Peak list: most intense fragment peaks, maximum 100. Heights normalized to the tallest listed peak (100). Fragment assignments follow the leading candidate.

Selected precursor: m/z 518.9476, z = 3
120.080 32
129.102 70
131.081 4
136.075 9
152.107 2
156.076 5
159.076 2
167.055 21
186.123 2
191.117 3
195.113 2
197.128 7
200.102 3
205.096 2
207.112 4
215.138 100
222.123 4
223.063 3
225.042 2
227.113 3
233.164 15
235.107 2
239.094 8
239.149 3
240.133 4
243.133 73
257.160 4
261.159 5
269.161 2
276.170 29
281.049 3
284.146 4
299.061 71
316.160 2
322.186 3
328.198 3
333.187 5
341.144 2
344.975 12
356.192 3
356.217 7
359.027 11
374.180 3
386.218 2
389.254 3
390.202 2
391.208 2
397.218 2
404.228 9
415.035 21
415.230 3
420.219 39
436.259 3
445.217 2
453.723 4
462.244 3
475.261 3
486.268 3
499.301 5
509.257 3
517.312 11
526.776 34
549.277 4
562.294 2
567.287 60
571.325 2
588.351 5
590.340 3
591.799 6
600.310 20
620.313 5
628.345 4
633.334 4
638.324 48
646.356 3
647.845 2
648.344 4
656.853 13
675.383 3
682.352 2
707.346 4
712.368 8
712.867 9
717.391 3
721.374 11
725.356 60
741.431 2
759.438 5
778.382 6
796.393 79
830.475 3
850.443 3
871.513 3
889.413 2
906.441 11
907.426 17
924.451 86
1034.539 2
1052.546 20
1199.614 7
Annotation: [(120.08, "imm F"), (159.08, "y2-H2O"), (200.10, "internal-QA"), (215.14, "a2"), (233.16, "internal-IF-CO"), (243.13, "b2"), (257.16, "internal-KQ"), (261.16, "internal-IF"), (276.17, "internal-FK"), (284.15, "y5^2"), (316.16, "y3-NH3"), (328.20, "internal-KQA"), (333.19, "y3"), (356.22, "b3"), (389.25, "internal-IFK"), (390.20, "internal-EIF"), (391.21, "internal-FSR"), (404.23, "internal-FKQ"), (415.23, "internal-KQAS"), (420.22, "y4"), (453.72, "y9-H2O^2"), (462.24, "internal-AFSR"), (517.31, "internal-IFKQ"), (526.78, "y10^2"), (549.28, "y5-H2O"), (567.29, "y5"), (591.80, "y11-NH3^2"), (600.31, "y11^2"), (620.31, "y6-H2O"), (638.32, "y6"), (647.85, "y12-H2O^2"), (648.34, "y12-NH3^2"), (656.85, "y12^2"), (707.35, "y7-H2O"), (712.37, "y13-H2O^2"), (712.87, "y13-NH3^2"), (721.37, "y13^2"), (725.36, "y7"), (741.43, "b6-H2O"), (759.44, "b6"), (778.38, "y8-H2O"), (796.39, "y8"), (830.48, "b7"), (906.44, "y9-H2O"), (907.43, "y9-NH3"), (924.45, "y9"), (1034.54, "y10-H2O"), (1052.55, "y10"), (1199.61, "y11")]
Suggested sequence: LEIFKQASAFSRAS
Estimated probability: 99%
Mods: none
Theoretical neutral mass: 1553.8202 Da
Error: +0.5 ppm
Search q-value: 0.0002
Organism: Homo sapiens
Stretches of unproven order: R12-S14
Apparently also in the isolation window: YAGKYVPAIAHLIH (3+), giving y1 156.08, b2 235.11, y2 269.16, y5 590.34, b6 682.35, b8 850.44, y8 871.51

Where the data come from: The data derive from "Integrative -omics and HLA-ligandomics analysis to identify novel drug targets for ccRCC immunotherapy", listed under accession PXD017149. Derived from Homo sapiens. Conditions of this sample: material: tumor tissue; clinical group: clear cell renal cell carcinoma; extract: HLA class II peptides (Tü39 and L243 immunoprecipitation). Digestion protocol: none (no protease). Note that the data were acquired on LTQ Orbitrap with HCD fragmentation.